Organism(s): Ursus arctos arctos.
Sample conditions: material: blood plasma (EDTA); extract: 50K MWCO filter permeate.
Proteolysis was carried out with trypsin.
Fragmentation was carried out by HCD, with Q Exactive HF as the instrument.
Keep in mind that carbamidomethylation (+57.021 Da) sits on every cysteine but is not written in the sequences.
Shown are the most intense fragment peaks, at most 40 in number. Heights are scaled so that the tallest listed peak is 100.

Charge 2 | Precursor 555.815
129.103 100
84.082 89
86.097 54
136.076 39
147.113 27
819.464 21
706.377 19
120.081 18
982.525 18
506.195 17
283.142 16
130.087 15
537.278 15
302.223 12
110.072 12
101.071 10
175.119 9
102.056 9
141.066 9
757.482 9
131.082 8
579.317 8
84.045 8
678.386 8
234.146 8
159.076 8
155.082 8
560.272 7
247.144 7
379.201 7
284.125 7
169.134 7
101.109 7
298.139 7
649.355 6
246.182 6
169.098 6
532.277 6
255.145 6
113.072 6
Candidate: KYLGPEYLK, probability 99%
Cleavages seen: 5 of 8; Precursor neutral mass: 1109.615 Da; Order not shown by the fragments: P5-L8
Fragment annotation:
imm. E-H2O: 84.045
imm. K-NH3: 84.082
imm. L/I: 86.097
a1: 101.109
imm. E: 102.056
y1-H2O: 129.103
y1-NH3: 130.087
imm. Y: 136.076
y1: 147.113
int. GPE: 284.125
y5: 649.355
y6: 706.377
y7: 819.464
y8: 982.525